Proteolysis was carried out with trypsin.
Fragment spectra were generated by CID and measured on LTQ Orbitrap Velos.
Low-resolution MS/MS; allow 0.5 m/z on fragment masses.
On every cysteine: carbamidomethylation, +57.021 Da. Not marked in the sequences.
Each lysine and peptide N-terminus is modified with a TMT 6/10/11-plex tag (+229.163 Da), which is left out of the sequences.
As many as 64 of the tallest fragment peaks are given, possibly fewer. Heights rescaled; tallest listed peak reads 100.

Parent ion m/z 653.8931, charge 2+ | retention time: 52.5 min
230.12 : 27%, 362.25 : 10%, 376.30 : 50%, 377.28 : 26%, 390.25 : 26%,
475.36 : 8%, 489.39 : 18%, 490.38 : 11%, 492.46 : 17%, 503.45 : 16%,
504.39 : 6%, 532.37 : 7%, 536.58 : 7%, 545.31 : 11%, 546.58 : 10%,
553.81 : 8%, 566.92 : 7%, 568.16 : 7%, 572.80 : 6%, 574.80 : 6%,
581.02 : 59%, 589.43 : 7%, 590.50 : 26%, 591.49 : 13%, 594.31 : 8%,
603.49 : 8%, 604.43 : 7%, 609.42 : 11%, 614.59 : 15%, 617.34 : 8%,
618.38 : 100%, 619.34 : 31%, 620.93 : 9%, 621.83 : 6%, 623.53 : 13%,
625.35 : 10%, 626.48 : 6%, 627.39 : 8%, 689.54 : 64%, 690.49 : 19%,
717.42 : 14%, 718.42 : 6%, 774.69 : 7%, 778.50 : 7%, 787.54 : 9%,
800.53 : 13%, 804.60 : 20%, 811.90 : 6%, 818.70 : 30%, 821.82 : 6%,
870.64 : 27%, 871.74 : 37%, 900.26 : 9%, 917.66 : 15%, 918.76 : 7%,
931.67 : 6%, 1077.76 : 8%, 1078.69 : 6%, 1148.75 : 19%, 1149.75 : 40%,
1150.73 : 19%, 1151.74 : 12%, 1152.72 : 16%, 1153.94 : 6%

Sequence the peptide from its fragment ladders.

For precursor m/z 653.8931 and charge 2+: neutral mass 1305.772 Da.

y series, reading in from the C-terminus, initial value water plus a proton (19.018):
y1 376.30: +357.28 = K(+229.16)
y2 489.39: +113.09 = L/I
y3 590.50: +101.11 = T
y4 689.54: +99.04 = V
y5 804.60: +115.06 = D
y6 917.66: +113.06 = L/I
Subtracting the last y ion from MH+: 389.12 = C(+57.02) with the terminal +229.16

We read the b series from the N-terminus, starting from a proton (1.007):
b1 390.25: +389.24 = C(+57.02) with the terminal +229.16
b2 503.45: +113.20 = L/I
b3 618.38: +114.93 = D
b4 717.42: +99.04 = V
b6 931.67: +214.25 = perhaps D + V, or L/I + T (order unknown)
Whole peptide (MH+, less water) minus the last b ion: 357.10 = K(+229.16)

Peptide: CLDVTLK | calculated mass: 1305.773 Da. Note that the steps do not separate L from I.

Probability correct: 99%
Fragment annotation:
b3 618.38
y4 689.54
y1 376.30
b3+i 619.34
b1 390.25
y3 590.50
y5 804.60
y4+i 690.49
y2 489.39
b2 503.45
y6 917.66
b4 717.42
y3+i 591.49
b5-H2O 800.53
a1 362.25
y5-NH3 787.54
a2 475.36
y6+i 918.76
b6 931.67
b2+i 504.39
b4+i 718.42